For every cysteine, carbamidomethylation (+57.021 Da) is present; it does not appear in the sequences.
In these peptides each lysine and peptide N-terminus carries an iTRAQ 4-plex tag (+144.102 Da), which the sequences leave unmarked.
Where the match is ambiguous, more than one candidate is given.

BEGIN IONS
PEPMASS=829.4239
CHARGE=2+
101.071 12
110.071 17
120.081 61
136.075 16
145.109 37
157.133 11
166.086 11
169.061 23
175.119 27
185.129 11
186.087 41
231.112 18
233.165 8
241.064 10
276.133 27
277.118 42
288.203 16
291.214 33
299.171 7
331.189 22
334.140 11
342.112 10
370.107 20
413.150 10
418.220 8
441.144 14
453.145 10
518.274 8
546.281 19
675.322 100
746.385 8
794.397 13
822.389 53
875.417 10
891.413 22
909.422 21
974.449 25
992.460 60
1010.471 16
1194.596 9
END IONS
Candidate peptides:
- WSQEFSTLAIGQF	0.99
Modified residues: only the fixed ones | Chemical formula: C75[13C]3H112N17[15N]O22 | Monoisotopic mass: 1656.8270 Da | Matched intensity: 69% | Cleavages seen: 9 of 12 | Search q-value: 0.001 | Protein match: Acrosin-binding protein (Acrbp, Q3V140) | Location: 527-539 | Species: Mus musculus | Specificity: one end was not made by the enzyme
Ions assigned:
- immonium Q, 101.071
- immonium F, 120.081
- tag ion, 145.109
- int LA-CO, 157.133
- y1, 166.086
- int LA, 185.129
- int GQ, 186.087
- y2-H2O, 276.133
- y2-NH3, 277.118
- int IGQ, 299.171
- b1, 331.189
- y3-NH3, 334.140
- b2, 418.220
- b3, 546.281
- b4, 675.322
- a5, 794.397
- b5, 822.389
- b6-H2O, 891.413
- b6, 909.422
- b7-H2O, 992.460
- b7, 1010.471
- b9, 1194.596

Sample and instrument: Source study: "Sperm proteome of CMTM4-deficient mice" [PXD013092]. This sample is of Mus musculus origin. Recorded for this sample: material: sperm; itraq mix: Cmtm4 knockout and wild type. The protein sample was treated with trypsin for digestion. MS/MS acquired on Q Exactive.